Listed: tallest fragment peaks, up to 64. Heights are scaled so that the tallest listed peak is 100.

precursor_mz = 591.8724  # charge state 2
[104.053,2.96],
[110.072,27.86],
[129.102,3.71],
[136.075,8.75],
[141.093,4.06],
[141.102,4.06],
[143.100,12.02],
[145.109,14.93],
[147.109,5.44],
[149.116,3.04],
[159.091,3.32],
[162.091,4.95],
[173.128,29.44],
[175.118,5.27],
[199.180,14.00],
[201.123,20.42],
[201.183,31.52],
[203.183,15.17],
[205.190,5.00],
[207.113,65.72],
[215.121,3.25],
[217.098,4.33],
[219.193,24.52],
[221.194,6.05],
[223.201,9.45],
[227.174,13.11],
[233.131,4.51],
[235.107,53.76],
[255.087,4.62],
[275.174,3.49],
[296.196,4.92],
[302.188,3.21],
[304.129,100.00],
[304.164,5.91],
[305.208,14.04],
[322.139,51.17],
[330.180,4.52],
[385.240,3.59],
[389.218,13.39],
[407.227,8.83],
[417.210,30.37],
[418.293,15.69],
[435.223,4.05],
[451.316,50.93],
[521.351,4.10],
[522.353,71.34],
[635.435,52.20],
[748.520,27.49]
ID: SFSIILAK(itraq8) (confidence 0.99)
Modified residues: an iTRAQ 8-plex tag on K8; Molecular formula: C49[13C]7H95N12[15N]O14; Intensity explained: 68%; Organism: Ctenopharyngodon idella; Neutral mass: 1181.730 Da; Order taken from the database: S1-F2
Peak labels:
173.128 internal SI-CO
199.180 internal II-CO
201.123 internal SI
207.113 a2
217.098 b2-H2O
227.174 internal II
235.107 b2
304.129 b3-H2O
322.139 b3
407.227 a4
417.210 b4-H2O
435.223 b4
451.316 y1
522.353 y2
635.435 y3
748.520 y4

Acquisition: The origin of the sample is Ctenopharyngodon idella. Grass carp were immunised with a targeted-epitope gene vaccine against Vibrio mimicus and the host proteome was compared with a control using iTRAQ labelling. The samples were the same as those used for RNA sequencing. Digested with trypsin. Instrument used: Q Exactive.